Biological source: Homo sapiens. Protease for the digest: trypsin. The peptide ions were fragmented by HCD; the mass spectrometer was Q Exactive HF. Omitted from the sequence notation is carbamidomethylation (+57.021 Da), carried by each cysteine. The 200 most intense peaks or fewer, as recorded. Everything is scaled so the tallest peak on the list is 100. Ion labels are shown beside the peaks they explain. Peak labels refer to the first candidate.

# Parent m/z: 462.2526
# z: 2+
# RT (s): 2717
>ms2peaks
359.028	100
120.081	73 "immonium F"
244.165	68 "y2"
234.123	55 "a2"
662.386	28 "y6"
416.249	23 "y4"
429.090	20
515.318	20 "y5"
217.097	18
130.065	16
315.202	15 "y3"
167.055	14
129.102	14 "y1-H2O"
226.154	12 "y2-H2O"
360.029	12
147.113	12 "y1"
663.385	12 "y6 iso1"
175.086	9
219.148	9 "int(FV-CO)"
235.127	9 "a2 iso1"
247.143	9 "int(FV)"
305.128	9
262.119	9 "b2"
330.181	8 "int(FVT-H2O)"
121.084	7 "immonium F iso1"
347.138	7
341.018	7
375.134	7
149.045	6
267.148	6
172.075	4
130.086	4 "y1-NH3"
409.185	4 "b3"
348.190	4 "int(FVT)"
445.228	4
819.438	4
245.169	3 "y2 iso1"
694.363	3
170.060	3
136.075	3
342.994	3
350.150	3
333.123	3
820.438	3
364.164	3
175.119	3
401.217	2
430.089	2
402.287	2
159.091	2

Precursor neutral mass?
In daltons, 922.491, from (m/z − 1.00728) × 2.

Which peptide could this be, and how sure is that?
NFFVTAPK 0.99

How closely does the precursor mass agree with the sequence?
m/z (calc) = 462.2529; error = -0.7 ppm.